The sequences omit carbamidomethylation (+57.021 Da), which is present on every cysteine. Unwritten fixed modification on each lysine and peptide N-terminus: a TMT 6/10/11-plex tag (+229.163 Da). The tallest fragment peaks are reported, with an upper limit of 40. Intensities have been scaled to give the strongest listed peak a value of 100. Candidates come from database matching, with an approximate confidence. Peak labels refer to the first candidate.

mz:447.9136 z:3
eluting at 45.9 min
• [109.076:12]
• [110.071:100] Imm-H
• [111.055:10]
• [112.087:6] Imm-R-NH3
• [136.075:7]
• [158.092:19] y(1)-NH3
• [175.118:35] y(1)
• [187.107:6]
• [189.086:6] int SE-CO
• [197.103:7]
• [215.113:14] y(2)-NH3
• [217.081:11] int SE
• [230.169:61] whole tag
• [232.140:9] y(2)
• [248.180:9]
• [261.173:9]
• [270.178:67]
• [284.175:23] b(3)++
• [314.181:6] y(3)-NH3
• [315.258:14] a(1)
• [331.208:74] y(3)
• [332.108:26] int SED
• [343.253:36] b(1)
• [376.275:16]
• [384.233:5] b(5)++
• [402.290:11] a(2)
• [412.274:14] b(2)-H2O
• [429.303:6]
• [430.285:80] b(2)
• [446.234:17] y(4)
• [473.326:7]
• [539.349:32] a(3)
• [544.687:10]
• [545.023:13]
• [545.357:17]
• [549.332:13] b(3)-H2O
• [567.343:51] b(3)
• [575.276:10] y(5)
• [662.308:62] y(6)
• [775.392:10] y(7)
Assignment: LSHISEDVGR
ID confidence: near certain, 99%
Precursor mass error: -4.6 ppm
Observed mass: 1340.719 Da
Residues the ladder does not order: none

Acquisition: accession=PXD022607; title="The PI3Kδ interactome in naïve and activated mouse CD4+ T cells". Sample organism: Mus musculus. Cleaved with trypsin. Tandem mass spectra were obtained on Q Exactive Plus by means of HCD fragmentation.